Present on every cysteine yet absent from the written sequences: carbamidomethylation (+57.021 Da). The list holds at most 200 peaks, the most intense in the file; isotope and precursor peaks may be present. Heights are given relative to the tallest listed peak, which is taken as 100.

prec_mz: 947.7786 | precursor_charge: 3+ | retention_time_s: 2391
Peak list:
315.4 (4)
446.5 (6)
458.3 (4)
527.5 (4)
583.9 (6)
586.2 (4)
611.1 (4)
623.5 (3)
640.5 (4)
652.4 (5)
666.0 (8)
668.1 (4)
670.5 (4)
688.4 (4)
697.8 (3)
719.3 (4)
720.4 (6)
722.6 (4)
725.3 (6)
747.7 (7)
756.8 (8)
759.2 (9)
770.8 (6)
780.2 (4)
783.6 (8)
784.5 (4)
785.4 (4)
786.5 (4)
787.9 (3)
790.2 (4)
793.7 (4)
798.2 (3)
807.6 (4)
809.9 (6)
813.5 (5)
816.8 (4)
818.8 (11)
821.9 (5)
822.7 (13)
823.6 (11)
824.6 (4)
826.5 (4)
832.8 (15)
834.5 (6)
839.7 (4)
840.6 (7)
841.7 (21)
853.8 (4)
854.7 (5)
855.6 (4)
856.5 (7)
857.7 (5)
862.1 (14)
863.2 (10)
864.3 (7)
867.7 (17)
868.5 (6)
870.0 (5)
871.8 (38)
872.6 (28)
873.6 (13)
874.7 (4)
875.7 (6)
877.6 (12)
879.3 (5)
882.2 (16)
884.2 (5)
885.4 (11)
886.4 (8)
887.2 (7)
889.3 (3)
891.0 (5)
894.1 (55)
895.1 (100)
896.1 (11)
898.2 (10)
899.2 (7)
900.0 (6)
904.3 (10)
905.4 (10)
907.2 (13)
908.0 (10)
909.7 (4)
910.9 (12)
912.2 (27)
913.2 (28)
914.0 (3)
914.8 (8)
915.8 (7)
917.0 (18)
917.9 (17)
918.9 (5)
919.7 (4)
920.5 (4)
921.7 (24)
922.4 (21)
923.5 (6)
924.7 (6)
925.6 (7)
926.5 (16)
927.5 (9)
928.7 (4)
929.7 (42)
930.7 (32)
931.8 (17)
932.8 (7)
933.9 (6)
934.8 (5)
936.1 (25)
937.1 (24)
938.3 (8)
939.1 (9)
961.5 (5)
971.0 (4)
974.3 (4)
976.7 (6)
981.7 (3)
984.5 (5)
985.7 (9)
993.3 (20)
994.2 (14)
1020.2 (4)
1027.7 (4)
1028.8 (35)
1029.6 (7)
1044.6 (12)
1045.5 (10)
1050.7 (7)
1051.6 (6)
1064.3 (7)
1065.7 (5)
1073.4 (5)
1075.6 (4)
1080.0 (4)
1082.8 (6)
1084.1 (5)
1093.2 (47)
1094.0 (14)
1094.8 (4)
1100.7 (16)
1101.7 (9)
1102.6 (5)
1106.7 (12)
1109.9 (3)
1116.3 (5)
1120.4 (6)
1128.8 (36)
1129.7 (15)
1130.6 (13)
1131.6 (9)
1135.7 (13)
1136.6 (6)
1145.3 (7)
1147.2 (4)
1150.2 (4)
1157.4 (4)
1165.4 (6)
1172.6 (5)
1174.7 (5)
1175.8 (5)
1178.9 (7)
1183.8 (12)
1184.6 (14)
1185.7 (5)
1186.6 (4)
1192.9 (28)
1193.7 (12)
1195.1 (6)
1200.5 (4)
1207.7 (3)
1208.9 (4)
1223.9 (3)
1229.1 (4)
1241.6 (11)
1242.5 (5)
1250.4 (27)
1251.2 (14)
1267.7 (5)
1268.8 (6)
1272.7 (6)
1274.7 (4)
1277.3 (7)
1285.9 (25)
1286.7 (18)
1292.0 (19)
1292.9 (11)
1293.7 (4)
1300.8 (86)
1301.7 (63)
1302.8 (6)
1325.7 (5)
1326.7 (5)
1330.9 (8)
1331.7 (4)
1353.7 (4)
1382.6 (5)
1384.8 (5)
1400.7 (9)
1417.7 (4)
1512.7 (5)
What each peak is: 725.3 is y6, 1044.6 is y9 +GDF, 1172.6 is y10 +Q, 666.0 is y12++ +GT, 759.2 is y13++ +W, 822.7 is y14++ +Q, 871.8 is y15++ +P, 993.3 is y17++ +SR, 1028.8 is y18++ +A, 1093.2 is y19++ +E, 1128.8 is y20++ +A, 1192.9 is y21++ +Q, 1250.4 is y22++ +D, 1300.8 is y23++ +T, 867.7 is y23+++, 458.3 is b4, 586.2 is b5 +Q, 786.5 is b7 +AE, 1100.7 is b10 +ASR, 1325.7 is b12 +PQ, 985.7 is b18++, 1285.9 is b23++, 926.5 is b9-H2O, 927.5 is b9-H2O iso1, 1045.5 is y9 iso1, 1101.7 is b10 iso1
Rank 1: LQTDQAEASRPQWGTQGDFNTTHPR - near certain, 99%
Mods: none; Calculated mass: 2840.3226 Da; Share of listed intensity explained: 24%; From protein: Calcium-dependent secretion activator 2 (Cadps2, Q8BYR5); Position in protein: 401-425; Species: Mus musculus; Observed mass: 2840.314 Da; Stretches of unproven order: L1-Q2, S9-R10, G14-T15, G17-D18, N20-H23, P24-R25

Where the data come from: The biological material was derived from Mus musculus. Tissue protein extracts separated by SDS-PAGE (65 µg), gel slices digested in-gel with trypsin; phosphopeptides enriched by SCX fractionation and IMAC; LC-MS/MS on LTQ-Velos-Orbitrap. The proteins had been digested by trypsin. Fragmented using CID. Fragment tolerance: 0.5 m/z.